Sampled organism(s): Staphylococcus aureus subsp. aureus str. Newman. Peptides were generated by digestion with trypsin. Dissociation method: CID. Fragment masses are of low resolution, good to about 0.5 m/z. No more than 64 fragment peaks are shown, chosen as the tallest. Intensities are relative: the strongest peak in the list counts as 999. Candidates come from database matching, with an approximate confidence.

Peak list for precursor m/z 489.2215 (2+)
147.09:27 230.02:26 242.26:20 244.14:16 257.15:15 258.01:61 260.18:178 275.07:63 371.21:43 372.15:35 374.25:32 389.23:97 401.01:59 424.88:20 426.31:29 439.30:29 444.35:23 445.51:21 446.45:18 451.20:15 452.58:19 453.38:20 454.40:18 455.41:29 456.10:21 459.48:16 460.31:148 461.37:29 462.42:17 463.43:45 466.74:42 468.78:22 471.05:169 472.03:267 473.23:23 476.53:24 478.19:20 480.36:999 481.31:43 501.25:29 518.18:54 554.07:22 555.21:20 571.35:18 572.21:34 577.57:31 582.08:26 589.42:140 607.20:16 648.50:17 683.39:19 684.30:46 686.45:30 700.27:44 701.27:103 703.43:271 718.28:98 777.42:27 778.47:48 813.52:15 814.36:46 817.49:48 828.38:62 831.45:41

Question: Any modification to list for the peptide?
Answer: Affirmative: carbamidomethylation on C1.

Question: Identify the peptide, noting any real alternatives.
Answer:
* C(+57.02)NNEAELK [99%]

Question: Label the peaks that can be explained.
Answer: y1 = 147.09 | y2-18 = 242.26 | b2-17 = 258.01 | y2 = 260.18 | b2 = 275.07 | y3 or b3 = 389.23 | y4 = 460.31 | y4 iso1 = 461.37 | parent-18^2 = 480.36 | b4-17 = 501.25 | b4 = 518.18 | y5 = 589.42 | y6-17 = 686.45 | b6-18 = 700.27 | b6-17 = 701.27 | y6 = 703.43 | b6 = 718.28 | b7-17 = 814.36 | y7 = 817.49 | b7 = 831.45

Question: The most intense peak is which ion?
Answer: The identity of the m/z 480.36 peak is parent-18^2: the whole peptide after loss of water.

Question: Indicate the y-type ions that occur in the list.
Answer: y1, y2, y4, y5, y6 and y7.

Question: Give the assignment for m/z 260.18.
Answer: m/z 260.18 is labelled y2, which refers to the last 2 residues (LK), charge 1+.